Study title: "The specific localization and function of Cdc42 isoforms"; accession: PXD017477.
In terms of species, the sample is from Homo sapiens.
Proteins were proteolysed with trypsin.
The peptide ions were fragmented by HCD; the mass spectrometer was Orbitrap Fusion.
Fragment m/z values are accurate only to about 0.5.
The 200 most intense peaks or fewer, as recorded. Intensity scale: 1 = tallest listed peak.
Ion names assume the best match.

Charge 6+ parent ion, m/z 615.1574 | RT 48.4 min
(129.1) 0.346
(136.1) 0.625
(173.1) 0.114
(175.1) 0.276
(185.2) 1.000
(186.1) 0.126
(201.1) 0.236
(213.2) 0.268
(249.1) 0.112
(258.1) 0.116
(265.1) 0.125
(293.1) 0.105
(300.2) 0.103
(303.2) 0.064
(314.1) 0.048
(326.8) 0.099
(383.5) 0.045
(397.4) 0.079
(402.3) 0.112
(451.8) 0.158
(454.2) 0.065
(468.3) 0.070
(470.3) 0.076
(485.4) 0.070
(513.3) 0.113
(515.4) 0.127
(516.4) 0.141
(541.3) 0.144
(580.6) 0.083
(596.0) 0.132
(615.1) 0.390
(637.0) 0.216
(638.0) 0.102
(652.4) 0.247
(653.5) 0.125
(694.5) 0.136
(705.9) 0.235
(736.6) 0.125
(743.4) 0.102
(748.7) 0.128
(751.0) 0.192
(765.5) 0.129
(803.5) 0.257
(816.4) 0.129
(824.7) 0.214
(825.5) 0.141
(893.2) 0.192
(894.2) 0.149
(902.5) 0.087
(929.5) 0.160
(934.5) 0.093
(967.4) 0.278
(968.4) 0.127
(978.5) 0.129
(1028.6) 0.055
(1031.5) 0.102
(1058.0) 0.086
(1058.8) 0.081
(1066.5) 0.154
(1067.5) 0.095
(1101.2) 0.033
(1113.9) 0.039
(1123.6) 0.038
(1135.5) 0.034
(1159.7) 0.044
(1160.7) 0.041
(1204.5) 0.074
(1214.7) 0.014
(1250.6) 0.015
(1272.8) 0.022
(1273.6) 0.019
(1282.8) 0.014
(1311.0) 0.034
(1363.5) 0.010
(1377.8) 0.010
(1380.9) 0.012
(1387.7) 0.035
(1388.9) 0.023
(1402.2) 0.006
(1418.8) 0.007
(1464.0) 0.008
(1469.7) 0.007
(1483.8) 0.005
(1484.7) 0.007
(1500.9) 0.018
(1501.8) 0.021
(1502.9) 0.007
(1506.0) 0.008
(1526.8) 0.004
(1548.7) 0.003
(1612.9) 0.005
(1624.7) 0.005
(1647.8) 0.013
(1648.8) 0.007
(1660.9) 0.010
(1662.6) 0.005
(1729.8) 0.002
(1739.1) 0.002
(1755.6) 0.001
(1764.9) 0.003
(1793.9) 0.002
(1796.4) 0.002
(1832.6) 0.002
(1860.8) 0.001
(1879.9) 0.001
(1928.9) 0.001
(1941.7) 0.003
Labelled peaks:
mz,ion
175.1,y_1
303.2,y_2
402.3,y_3
515.4,y_4
258.1,y_4²⁺
652.4,y_5
326.8,y_5²⁺
765.5,y_6
383.5,y_6²⁺
902.5,y_7
451.8,y_7²⁺
1031.5,y_8
516.4,y_8²⁺
1159.7,y_9
580.6,y_9²⁺
1272.8,y_10
637.0,y_10²⁺
1387.7,y_11
694.5,y_11²⁺
751.0,y_12²⁺
824.7,y_13²⁺
893.2,y_14²⁺
705.9,y_17³⁺
1204.5,y_19²⁺
803.5,y_19³⁺
1311.0,y_22²⁺
978.5,y_26³⁺
213.2,b_2
300.2,b_3
454.2,b_9²⁺
1113.9,y_18-H2O²⁺
470.3,b_5-H2O
185.2,a_2
1058.0,y_17²⁺ or b_29³⁺
136.1,immonium Y
653.5,y_5+i
1273.6,y_10+i
1388.9,y_11+i
Matches:
1. LVSGMQHPGSAGGVYETTQHFIDIKEHLHIVKR picked at isotope +1 | 0.85
2. other | 0.15
Formula: C164H258N48O47S | Cleavages seen: 21 of 32 | Protein match: Protein ERGIC-53 (LMAN1, P49257) | Residues: 416-448 | Residues whose order the peaks leave open: L1-V2, G4-H7, P8-G9, S10-A11, G12-V14, Y15-E16, T17-Q19